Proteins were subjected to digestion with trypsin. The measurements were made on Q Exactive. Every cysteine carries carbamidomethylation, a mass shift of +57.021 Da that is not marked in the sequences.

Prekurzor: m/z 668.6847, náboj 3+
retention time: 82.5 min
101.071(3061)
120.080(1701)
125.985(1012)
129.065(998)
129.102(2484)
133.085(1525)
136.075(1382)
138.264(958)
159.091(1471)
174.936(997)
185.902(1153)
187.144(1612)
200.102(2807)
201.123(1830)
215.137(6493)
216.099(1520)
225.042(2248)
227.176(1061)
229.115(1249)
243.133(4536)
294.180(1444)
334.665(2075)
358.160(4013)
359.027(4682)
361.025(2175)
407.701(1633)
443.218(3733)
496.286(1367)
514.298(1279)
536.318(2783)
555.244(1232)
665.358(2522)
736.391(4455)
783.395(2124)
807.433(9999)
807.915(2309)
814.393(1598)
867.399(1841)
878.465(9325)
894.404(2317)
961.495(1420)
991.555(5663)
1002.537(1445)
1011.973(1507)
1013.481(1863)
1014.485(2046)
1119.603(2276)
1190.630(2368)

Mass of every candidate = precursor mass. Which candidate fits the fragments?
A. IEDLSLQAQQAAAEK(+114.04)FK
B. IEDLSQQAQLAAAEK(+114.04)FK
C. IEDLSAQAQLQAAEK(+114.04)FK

Select B (IEDLSQQAQLAAAEK(+114.04)FK).

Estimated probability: 99%
Assigned peaks: 101.071 immonium Q | 120.080 immonium F | 129.102 y1-H2O | 200.102 internal-QA | 201.123 internal-LS | 215.137 a2 | 229.115 internal-DL | 243.133 b2 | 294.180 y2 | 358.160 b3 | 496.286 y8 2+ | 536.318 y3 | 665.358 y4 | 736.391 y5 | 807.433 y6 | 814.393 b7 | 878.465 y7 | 991.555 y8 | 1013.481 b9 | 1014.485 b9 isotope | 1119.603 y9 | 1190.630 y10